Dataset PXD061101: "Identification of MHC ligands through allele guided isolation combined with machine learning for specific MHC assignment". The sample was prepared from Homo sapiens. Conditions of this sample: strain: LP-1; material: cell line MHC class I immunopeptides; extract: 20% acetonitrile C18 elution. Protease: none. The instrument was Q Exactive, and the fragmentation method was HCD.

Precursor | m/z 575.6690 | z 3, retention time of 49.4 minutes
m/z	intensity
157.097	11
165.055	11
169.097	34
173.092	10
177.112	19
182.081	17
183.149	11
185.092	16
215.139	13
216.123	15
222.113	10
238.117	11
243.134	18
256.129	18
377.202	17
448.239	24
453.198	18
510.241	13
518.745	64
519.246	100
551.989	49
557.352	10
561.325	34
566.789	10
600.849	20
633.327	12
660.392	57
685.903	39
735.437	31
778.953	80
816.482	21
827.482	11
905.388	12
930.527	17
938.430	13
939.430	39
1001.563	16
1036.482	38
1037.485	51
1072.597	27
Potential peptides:
#1 APSVGIKAANGVVLATEK (very high, 99%)
Calculated mass: 1723.9832 Da | Precursor mass error: +1.1 ppm | Matched intensity: 52% | Bond coverage: 13 of 17 | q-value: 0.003 | Organism: Homo sapiens | Stretches of unproven order: G5-I6, G11-V12, T16-K18
Explained peaks: int. VG = 157.097, b2 = 169.097, int. AT = 173.092, int. PS = 185.092, b3-H2O = 238.117, b3 = 256.129, y3 = 377.202, y4 = 448.239, y17^3+ = 551.989, y5 = 561.325, y12^2+ = 600.849, y6 = 660.392, y14^2+ = 685.903, y15^2+ = 735.437, y16^2+ = 778.953, y8 = 816.482, y17^2+ = 827.482, y9 = 930.527, y10 = 1001.563, y11 = 1072.597